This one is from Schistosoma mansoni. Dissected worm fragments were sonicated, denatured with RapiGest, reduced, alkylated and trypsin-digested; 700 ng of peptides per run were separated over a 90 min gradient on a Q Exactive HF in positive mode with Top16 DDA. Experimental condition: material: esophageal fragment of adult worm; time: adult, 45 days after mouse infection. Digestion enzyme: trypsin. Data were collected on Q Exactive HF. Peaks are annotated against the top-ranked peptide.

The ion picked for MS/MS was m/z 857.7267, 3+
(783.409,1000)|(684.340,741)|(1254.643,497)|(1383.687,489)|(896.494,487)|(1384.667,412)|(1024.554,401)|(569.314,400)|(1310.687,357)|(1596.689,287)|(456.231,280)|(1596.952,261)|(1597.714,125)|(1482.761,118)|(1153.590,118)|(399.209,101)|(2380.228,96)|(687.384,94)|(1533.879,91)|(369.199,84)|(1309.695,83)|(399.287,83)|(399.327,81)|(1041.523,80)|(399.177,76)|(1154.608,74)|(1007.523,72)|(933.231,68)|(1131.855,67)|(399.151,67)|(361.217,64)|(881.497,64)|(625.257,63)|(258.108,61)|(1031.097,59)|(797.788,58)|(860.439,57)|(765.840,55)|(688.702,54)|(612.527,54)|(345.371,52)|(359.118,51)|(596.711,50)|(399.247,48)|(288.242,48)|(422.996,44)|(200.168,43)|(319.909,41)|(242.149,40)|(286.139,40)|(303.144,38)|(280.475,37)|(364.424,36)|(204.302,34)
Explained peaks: 369.199 (y(3) +GHR); 456.231 (y(4) +S); 569.314 (y(5) +I); 684.340 (y(6) +D); 783.409 (y(7) +V); 896.494 (y(8) +L); 1024.554 (y(9) +Q); 1153.590 (y(10) +E); 1254.643 (y(11) +T); 1383.687 (y(12) +E); 1482.761 (y(13) +V); 286.139 (b(3) +GID); 1007.523 (y(9)-17); 625.257 (b(7)-18); 242.149 (internal-QL); 258.108 (internal-EQ); 359.118 (internal-DGEG)
Peptide candidates:
  GIDGEGNC[Carbamidomethyl]ANTVETEQLVDISGHR: 99%
Molecular formula: C103H167N33O42S
Calculated monoisotopic mass: 2570.1667 Da
Error: -3.3 ppm
Bond coverage: 12 of 23
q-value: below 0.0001